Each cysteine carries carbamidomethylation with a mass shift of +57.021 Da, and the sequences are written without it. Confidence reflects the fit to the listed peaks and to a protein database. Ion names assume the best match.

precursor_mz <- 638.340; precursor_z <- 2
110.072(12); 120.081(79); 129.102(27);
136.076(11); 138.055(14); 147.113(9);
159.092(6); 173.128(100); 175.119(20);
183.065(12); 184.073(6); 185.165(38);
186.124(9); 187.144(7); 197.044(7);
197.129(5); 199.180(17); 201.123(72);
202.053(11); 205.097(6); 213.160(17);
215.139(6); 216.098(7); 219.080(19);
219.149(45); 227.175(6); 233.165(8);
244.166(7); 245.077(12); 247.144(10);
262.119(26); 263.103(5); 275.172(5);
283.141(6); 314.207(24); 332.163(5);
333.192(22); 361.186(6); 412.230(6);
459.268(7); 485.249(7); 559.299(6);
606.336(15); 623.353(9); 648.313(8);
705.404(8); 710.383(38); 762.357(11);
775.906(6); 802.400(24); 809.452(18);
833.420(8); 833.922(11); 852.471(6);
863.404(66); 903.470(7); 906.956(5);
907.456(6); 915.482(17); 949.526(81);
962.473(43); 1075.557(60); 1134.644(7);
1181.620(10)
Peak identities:
| m/z | ion |
|---|---|
| 175.12 | y1 |
| 485.25 | y3 |
| 648.31 | y4 |
| 762.36 | y5 |
| 863.40 | y6 |
| 962.47 | y7 |
| 1075.56 | y8 |
| 201.12 | b2 |
| 314.21 | b3 |
| 173.13 | a2 |
| 185.17 | internal-VL-CO |
| 213.16 | internal-VL |
| 216.10 | internal-TN |
| 120.08 | Imm-F |
| 136.08 | Imm-Y |
Peptide call: TVLVTNYFYR (99%)
Chemical formula: C61H90N14O16; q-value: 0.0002; Source protein: Transcription initiation factor TFIID subunit 2 (A0A0F7SEJ3); Position in protein: 869-878; Species: Phaffia rhodozyma; Order not shown by the fragments: T1-V2, F8-Y9

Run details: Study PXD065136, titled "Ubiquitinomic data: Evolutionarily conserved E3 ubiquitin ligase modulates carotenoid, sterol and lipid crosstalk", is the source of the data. Species: Phaffia rhodozyma. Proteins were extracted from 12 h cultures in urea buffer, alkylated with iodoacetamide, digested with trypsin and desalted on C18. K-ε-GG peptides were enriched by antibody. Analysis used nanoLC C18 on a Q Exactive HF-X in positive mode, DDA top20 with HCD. Experimental condition: strain: CBS 6938; genotype: wild type; material: cells; time: 12 h culture; extract: K-ε-GG ubiquitin remnant peptide enrichment. The protease here was trypsin. Acquisition: HCD on Q Exactive HF-X.